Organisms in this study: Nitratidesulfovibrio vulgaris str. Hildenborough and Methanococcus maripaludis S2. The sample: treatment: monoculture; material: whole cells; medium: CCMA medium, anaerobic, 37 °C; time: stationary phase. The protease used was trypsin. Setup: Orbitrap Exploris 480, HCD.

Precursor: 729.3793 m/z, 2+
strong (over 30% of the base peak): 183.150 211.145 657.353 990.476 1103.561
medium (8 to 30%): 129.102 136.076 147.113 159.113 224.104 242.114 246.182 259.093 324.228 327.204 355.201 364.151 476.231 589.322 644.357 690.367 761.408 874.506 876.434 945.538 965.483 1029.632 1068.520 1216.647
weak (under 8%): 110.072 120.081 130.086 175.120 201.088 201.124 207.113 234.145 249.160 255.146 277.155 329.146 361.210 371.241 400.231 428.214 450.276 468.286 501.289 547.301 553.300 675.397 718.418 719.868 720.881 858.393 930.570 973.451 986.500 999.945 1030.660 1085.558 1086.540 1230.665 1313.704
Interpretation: GSPILNDATLDDVK
Match probability: 0.99
Matched intensity: 69% | Backbone bonds with an ion: 11 of 13 | Source protein: Damage-control phosphatase ARMT1-like metal-binding domain-containing protein (MMP1253, Q6LXU4) | Organism: Methanococcus maripaludis | Observed mass: 1456.744 Da | Stretches of unproven order: G1-S2, L10-D11
Matched peaks:
129.102 → y1-H2O
130.086 → y1-NH3
147.113 → y1
183.150 → internal PI-CO
211.145 → internal PI
224.104 → b3-H2O
242.114 → b3
246.182 → y2
324.228 → internal PIL
327.204 → a4
355.201 → b4
361.210 → y3
450.276 → b5-H2O
468.286 → b5
553.300 → internal PILND
589.322 → y5
657.353 → y12(2+)
690.367 → y6
761.408 → y7
876.434 → y8
973.451 → y9-NH3
990.476 → y9
1085.558 → y10-H2O
1086.540 → y10-NH3
1103.561 → y10
1216.647 → y11
1313.704 → y12